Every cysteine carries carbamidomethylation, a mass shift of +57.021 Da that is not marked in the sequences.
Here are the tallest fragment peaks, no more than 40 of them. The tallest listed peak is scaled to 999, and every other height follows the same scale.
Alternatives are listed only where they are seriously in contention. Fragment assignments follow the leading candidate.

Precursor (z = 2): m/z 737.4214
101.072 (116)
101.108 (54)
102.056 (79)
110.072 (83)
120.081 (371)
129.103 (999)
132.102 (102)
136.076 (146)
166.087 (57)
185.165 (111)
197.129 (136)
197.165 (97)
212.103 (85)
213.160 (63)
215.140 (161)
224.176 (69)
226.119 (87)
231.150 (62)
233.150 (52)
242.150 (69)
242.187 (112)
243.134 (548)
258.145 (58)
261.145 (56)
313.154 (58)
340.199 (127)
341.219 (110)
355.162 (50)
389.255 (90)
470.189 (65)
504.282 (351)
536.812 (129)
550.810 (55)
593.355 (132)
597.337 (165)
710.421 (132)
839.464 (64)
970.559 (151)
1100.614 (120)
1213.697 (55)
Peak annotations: {"a1": 101.108, "imm E": 102.056, "imm F": 120.081, "y1": 132.102, "b2-H2O": 224.176, "b2": 242.187, "y2-H2O": 243.134, "int. TGV": 258.145, "y2": 261.145, "int. PNK": 340.199, "b3": 389.255, "b4": 504.282, "b10++": 550.810, "int. PNKTGV": 597.337, "y9": 970.559, "b10": 1100.614, "b11": 1213.697}
ID: KLFDPNKTGVIEL [confident, 99%]
Modified residues: none
Formula: C68H112N16O20
Precursor mass error: +3.0 ppm
Share of listed intensity explained: 46%
Backbone bonds with an ion: 6 of 12
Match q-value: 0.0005
Protein: EF-hand domain-containing protein (A0A1I8GCD0)
Location: 43-55
Protein's organism: Macrostomum lignano
Neutral mass: 1472.828 Da
Termini: one end was not made by the enzyme

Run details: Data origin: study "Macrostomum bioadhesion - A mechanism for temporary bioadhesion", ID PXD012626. In terms of species, the sample is from Macrostomum lignano. Experimental condition: strain: DV1; material: tail tissue; extract: deglycosylated. Proteins were subjected to digestion with Lys-N. Which instrument and fragmentation? Q Exactive and HCD.